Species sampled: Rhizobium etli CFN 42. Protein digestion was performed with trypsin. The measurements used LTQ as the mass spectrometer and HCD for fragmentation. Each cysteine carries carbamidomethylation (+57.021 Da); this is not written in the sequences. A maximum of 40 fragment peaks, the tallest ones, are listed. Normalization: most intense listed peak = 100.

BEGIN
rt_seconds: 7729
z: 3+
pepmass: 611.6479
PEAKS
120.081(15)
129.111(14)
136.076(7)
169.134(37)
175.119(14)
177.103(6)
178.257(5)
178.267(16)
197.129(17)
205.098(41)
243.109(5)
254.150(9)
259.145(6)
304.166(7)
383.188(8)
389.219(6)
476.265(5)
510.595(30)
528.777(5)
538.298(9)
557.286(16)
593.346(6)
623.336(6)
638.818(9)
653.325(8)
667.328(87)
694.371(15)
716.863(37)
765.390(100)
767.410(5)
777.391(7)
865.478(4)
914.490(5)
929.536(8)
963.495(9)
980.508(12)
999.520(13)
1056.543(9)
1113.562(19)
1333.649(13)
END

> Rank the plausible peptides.
FGVPVGYGGPHAAFMAVR
Chance of being right: 0.99

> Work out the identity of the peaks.
120.081 is imm F, 136.076 is imm Y, 169.134 is int. VP-CO, 175.119 is y1, 177.103 is a2, 197.129 is int. VP, 205.098 is b2, 254.150 is int. GVP, 304.166 is b3, 476.265 is y4, 510.595 is y15 3+, 528.777 is y10 2+, 557.286 is y11 2+, 623.336 is y5, 638.818 is y12 2+, 667.328 is y13 2+, 694.371 is y6, 716.863 is y14 2+, 765.390 is y15 2+, 777.391 is b8, 999.520 is y9, 1056.543 is y10, 1113.562 is y11, 1333.649 is y13